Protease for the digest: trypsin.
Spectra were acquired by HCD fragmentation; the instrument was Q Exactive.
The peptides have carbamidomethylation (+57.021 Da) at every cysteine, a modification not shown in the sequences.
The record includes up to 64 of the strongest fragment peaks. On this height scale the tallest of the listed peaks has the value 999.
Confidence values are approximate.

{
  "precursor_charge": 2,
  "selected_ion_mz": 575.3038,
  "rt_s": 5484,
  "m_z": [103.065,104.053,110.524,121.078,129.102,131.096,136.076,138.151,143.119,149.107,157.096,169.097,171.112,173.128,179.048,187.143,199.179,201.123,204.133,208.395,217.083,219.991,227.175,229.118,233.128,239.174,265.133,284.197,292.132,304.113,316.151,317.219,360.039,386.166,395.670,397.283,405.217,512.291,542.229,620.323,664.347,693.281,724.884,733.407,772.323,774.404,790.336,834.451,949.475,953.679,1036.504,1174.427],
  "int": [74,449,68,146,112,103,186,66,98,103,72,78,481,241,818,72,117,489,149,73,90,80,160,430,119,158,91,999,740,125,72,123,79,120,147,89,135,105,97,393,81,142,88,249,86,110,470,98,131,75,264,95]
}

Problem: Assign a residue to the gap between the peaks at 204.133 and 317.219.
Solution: Difference 113.086, in line with leucine or isoleucine (L/I) (residue mass 113.084).

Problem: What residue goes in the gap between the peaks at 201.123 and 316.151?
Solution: Observed 115.028, residue mass 115.027, matched to aspartate (D).

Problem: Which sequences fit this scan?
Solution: {"LSDTISSEIGK": 0.99}

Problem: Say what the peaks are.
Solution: 129.102 (y1-H2O) | 173.128 (a2) | 201.123 (b2) | 204.133 (y2) | 304.113 (internal SDT) | 316.151 (b3) | 317.219 (y3) | 620.323 (y6) | 733.407 (y7) | 834.451 (y8) | 949.475 (y9) | 1036.504 (y10)

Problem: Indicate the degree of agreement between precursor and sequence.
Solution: The calculated m/z comes out at 575.3035, for an error of +0.5 ppm.

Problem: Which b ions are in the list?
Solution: b2 and b3.